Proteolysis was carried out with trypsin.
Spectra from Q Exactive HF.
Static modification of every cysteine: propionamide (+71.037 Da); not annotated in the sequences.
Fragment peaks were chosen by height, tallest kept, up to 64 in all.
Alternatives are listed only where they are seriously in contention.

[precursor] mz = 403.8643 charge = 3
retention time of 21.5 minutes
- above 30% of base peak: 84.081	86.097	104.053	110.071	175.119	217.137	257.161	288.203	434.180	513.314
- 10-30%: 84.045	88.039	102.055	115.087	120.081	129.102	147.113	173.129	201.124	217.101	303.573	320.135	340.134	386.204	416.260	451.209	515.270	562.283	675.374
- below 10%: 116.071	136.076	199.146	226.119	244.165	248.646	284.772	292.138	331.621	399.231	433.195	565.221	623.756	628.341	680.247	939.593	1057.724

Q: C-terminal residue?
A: Residue: arginine (R).

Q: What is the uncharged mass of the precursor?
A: Applying (m/z − 1.00728) × 3 yields 1208.571 Da.

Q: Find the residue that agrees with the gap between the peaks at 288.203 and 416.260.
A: For a gap of 128.057, the match is glutamine (Q), with residue mass 128.059.

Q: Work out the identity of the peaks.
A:
84.045	Imm-Q-NH3
86.097	Imm-L/I
88.039	Imm-D
104.053	Imm-M
110.071	Imm-H
175.119	y1
217.101	b4-H2O++
226.119	internal PQ
248.646	y4-NH3++
257.161	y4++
288.203	y2
320.135	b3-NH3
340.134	b6-H2O++
399.231	y3-NH3
416.260	y3
433.195	b4-H2O
434.180	b4-NH3
451.209	b4
513.314	y4
565.221	b5-NH3
628.341	y5
680.247	b6-NH3

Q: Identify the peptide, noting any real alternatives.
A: QAHNMDPQLR - 99%

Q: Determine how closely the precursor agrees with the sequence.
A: The expected m/z is 403.8646, making the error -0.8 ppm.

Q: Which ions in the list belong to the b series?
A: b4.